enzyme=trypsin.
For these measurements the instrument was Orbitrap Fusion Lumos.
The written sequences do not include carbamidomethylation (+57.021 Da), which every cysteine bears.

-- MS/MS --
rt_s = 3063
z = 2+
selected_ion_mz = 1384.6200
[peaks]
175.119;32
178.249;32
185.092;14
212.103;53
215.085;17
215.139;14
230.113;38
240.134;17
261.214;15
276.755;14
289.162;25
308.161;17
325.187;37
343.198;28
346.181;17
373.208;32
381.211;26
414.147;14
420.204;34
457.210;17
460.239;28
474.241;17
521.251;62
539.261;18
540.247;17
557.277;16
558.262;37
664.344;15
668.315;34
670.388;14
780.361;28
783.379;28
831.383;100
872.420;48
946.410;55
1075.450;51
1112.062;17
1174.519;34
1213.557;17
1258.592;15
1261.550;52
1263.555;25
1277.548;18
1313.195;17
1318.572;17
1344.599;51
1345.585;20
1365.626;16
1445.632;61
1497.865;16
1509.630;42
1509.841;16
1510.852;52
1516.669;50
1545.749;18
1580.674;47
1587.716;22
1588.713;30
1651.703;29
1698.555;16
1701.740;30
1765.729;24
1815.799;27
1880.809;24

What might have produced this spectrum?
QTIMTSNLNNAATM[Oxidation]SVEDYFTMNR (prob. 99%)

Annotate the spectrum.
175.119 → y1
212.103 → b2-H2O
215.139 → internal-TI
230.113 → b2
289.162 → y2
325.187 → b3-H2O
343.198 → b3
346.181 → internal-TIM
420.204 → y3
457.210 → b4-NH3
474.241 → b4
521.251 → y4
557.277 → b5-H2O
558.262 → b5-NH3
668.315 → y5
831.383 → y6
872.420 → b8-NH3
946.410 → y7
1075.450 → y8
1174.519 → y9
1261.550 → y10
1445.632 → y12-CH4SO
1509.630 → y12
1516.669 → y13-CH4SO
1580.674 → y13
1587.716 → y14-CH4SO
1588.713 → y14-CH4SO isotope
1651.703 → y14
1815.799 → y16-CH4SO

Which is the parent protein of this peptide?
Gliding motility protein GldN (CTM58_06750, A0A2M8TV36), residues 217 to 240; number of other genes with the same peptide: 10.

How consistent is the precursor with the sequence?
Since the calculated m/z is 1384.6199, the error works out to +0.1 ppm.